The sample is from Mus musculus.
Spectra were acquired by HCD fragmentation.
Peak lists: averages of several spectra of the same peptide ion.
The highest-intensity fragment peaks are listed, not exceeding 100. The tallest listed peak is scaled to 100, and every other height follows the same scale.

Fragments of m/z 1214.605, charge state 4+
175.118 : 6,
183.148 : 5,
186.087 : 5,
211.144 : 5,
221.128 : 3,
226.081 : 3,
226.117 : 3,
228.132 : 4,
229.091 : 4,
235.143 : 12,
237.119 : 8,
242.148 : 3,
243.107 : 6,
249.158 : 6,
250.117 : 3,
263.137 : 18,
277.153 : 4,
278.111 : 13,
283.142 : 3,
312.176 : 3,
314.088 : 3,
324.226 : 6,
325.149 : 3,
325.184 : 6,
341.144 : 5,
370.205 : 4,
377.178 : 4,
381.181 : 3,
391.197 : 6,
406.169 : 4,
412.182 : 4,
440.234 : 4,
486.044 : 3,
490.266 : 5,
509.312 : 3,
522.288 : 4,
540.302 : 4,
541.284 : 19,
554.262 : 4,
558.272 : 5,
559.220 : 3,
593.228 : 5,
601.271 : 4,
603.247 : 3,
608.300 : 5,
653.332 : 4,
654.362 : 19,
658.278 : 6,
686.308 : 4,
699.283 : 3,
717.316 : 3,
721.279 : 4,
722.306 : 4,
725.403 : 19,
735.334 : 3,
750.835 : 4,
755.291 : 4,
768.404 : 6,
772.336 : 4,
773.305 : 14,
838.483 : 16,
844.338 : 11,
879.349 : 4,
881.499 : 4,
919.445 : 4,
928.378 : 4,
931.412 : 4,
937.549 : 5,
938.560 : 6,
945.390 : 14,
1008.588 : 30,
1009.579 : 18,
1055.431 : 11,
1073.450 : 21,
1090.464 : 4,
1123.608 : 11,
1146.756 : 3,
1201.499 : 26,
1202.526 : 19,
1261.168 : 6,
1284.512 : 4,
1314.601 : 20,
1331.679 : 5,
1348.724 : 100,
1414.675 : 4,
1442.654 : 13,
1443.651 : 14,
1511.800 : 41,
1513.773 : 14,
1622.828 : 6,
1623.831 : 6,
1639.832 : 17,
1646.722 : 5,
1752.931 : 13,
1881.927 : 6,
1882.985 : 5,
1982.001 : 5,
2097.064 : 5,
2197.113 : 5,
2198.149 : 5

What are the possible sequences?
- IYEDHDATQQLQGFYNQVANPLLTDVELQYPQDAVLALTQHR (confidence 99%)

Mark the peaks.
1348.724 is y12, 1511.800 is y13, 1008.588 is y9, 1201.499 is b10, 1073.450 is b9, 1314.601 is b11, 725.403 is y6, 541.284 is y4, 654.362 is y5, 1009.579 is y9 isotope, 1639.832 is y14, 838.483 is y7, 1443.651 is b12 isotope, 945.390 is b8, 773.305 is b6, 278.111 is internal-YN, 1752.931 is y15, 1442.654 is b12, 1123.608 is y10, 1055.431 is b9-H2O, 844.338 is b7, 1623.831 is y14-NH3 isotope, 249.158 is a2, 324.226 is internal-PLL, 243.107 is internal-NQ, 325.184 is internal-NPL, 938.560 is y8 isotope, 175.118 is y1, 1622.828 is y14-NH3, 658.278 is b5, 1882.985 is y33-H2O++, 937.549 is y8, 183.148 is internal-PL-CO, 2198.149 is y19 isotope, 341.144 is internal-PQD, 186.087 is internal-QG, 1331.679 is y12-NH3, 1646.722 is b14, 2197.113 is y19, 211.144 is internal-PL, 412.182 is internal-PQDA, 440.234 is y3, 277.153 is b2, 228.132 is internal-QV, 540.302 is internal-PLLTD, 370.205 is internal-QQL, 406.169 is internal-YNQ, 755.291 is b6-H2O, 283.142 is internal-ANP, 250.117 is internal-YN-CO, 226.117 is internal-PQ, 242.148 is internal-QL, 312.176 is y2

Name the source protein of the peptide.
Inter-alpha-trypsin inhibitor heavy chain H1 (Itih1, Q61702), residues 455 to 496.

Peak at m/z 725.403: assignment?
Assignment for m/z 725.403: y6, i.e. the last 6 residues (ALTQHR), charge 1+.

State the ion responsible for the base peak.
Identity of m/z 1348.724: y12 - the last 12 residues (PQDAVLALTQHR), charge 1+.

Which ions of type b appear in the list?
b2, b5, b6, b7, b8, b9, b10, b11, b12 and b14.